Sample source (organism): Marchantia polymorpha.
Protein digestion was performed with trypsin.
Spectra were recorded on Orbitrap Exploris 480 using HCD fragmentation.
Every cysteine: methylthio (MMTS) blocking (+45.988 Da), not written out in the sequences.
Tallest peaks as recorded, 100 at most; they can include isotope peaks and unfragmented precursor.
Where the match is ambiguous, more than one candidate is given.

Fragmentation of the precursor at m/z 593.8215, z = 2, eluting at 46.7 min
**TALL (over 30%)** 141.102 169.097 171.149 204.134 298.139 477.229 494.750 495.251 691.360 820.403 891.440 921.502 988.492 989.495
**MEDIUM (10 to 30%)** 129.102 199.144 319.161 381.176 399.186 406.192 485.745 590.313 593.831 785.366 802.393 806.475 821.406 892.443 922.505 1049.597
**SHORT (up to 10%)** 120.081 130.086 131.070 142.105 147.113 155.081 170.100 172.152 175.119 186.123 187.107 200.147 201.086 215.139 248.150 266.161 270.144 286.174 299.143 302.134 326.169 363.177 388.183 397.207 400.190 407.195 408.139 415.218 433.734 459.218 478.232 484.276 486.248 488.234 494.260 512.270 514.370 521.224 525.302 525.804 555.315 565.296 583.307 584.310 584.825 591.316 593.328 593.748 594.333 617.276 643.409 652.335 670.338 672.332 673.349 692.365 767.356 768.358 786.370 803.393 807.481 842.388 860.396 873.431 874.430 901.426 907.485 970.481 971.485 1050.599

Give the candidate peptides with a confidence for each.
VVPAETLASDGK [probable, 90%]

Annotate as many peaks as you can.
{"494.750": "y10²⁺", "171.149": "a2", "891.440": "y9", "988.492": "y10", "820.403": "y8", "169.097": "internal PA", "141.102": "internal PA-CO", "691.360": "y7", "204.134": "y2", "477.229": "y5", "495.251": "y10²⁺ isotope", "298.139": "internal PAE", "989.495": "y10 isotope", "129.102": "y1-H2O", "199.144": "b2", "406.192": "y4", "590.313": "y6", "892.443": "y9 isotope", "821.406": "y8 isotope", "399.186": "internal PAET", "802.393": "y8-H2O", "485.745": "y10-H2O²⁺", "319.161": "y3", "692.365": "y7 isotope", "583.307": "internal PAETLA", "512.270": "internal PAETL", "147.113": "y1", "970.481": "y10-H2O", "873.431": "y9-H2O", "486.248": "y10-H2O²⁺ isotope", "478.232": "y5 isotope", "172.152": "a2 isotope", "186.123": "y2-H2O", "397.207": "internal VPAE", "591.316": "y6 isotope", "803.393": "y8-H2O isotope", "415.218": "internal AETL", "459.218": "y5-H2O", "302.134": "y3-NH3", "130.086": "y1-NH3", "407.195": "y4 isotope", "673.349": "y7-H2O", "388.183": "y4-H2O", "201.086": "internal AE", "170.100": "internal PA isotope", "299.143": "internal PAE isotope", "187.107": "y2-NH3", "971.485": "y10-H2O isotope", "400.190": "internal PAET isotope", "874.430": "y9-H2O isotope", "286.174": "internal TLA", "215.139": "internal TL", "142.105": "internal PA-CO isotope", "200.147": "b2 isotope", "584.310": "internal PAETLA isotope"}
Likely also present: HKDYEIIIR, charge 2, m/z 593.83; its peaks: y1 175.119, b2 266.161, y4 514.370, y5 643.409, y6 806.475, y7 921.502, y8 1049.597